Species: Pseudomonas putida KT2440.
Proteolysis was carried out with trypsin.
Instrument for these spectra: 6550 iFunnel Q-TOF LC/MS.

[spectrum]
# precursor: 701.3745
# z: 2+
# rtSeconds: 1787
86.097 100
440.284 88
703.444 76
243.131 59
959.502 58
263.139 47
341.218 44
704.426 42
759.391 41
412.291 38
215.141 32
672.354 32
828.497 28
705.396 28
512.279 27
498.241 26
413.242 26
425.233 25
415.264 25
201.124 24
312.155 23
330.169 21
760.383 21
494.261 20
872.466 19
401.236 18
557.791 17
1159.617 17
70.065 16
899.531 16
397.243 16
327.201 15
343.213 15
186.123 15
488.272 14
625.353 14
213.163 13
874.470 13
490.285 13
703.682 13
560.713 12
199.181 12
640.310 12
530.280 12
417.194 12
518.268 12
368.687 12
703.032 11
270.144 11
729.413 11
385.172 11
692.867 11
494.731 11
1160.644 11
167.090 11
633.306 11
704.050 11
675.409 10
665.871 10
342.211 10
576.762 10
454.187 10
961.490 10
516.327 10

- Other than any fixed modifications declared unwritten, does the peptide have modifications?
  No modifications to list.

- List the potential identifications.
  1) ELSLSLSPEALDK	99%

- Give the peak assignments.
  - 70.065: imm. P
- 86.097: imm. L/I
- 215.141: a2
- 243.131: b2
- 312.155: b3-H2O
- 330.169: b3
- 385.172: int. SPEA
- 401.236: int. LSLS
- 425.233: b4-H2O
- 512.279: b5-H2O
- 530.280: b5
- 625.353: b6-H2O
- 672.354: y6
- 692.867: prec-NH3++
- 759.391: y7
- 872.466: y8
- 959.502: y9
- 1159.617: y11